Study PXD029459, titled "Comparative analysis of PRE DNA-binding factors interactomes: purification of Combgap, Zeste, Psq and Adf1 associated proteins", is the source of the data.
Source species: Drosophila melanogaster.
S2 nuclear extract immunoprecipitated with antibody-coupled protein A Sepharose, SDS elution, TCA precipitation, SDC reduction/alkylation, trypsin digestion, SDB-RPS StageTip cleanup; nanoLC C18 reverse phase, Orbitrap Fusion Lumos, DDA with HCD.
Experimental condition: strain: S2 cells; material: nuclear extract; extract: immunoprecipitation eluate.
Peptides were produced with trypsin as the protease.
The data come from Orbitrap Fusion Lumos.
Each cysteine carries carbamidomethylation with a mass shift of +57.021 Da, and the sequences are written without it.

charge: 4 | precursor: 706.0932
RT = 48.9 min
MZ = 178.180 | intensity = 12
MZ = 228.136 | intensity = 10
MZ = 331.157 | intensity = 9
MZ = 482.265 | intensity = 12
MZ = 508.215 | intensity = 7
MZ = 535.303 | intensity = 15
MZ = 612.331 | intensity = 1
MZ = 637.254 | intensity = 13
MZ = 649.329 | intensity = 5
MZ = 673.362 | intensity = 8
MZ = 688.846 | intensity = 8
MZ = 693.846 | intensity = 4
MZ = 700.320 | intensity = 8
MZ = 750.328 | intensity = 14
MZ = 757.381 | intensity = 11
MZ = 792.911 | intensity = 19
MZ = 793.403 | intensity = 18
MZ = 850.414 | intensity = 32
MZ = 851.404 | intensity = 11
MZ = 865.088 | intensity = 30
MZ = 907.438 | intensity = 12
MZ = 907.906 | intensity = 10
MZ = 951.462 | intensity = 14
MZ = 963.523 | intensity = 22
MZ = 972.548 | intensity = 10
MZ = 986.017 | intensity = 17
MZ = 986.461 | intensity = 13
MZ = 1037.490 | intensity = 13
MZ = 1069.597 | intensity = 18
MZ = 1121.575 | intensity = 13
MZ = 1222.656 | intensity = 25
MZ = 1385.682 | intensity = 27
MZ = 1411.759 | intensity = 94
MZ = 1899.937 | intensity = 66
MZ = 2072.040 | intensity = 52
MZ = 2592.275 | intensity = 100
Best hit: SSADFEITASLDAQYTSAPEPIKHDK, high
Modified residues: none | Formula: C123H189N31O45 | Monoisotopic mass: 2820.3454 Da | Precursor mass error: -0.6 ppm | Bond coverage: 10 of 25 | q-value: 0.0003 | Species: Drosophila melanogaster | Order not fixed by the main ion series: S1-E6, T8-A9, S10-L11, S17-A18, P19-K26
Identified fragments: 1899.94 -> y17; 2072.04 -> y19; 850.41 -> y15++; 1385.68 -> y12; 1222.66 -> y11; 963.52 -> y8; 792.91 -> y14++; 750.33 -> b7; 1121.58 -> y10; 637.25 -> b6; 482.27 -> y8++; 757.38 -> y13++